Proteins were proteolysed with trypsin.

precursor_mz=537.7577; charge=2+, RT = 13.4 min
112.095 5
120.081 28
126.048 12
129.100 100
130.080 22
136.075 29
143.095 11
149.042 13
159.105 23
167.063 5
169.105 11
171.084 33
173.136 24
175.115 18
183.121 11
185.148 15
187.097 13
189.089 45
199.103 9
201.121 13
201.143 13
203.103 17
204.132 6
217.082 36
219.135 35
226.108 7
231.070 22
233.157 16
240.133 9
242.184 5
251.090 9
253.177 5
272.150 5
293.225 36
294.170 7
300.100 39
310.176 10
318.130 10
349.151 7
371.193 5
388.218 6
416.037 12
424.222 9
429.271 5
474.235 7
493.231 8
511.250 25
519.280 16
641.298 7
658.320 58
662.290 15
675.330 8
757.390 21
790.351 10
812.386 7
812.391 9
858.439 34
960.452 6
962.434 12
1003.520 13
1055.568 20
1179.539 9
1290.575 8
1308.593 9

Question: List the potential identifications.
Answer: SETVFSNYK (0.99)

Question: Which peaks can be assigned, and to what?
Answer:
120.081	imm. F
136.075	imm. Y
189.089	a2
217.082	b2
310.176	y2
318.130	b3
349.151	internal-FSN
424.222	y3
511.250	y4
641.298	y5-NH3
658.320	y5
757.390	y6
858.439	y7

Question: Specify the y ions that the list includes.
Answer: y2, y3, y4, y5, y6 and y7.

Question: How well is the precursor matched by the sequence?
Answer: Calculated m/z 537.7587 implies an error of -1.9 ppm.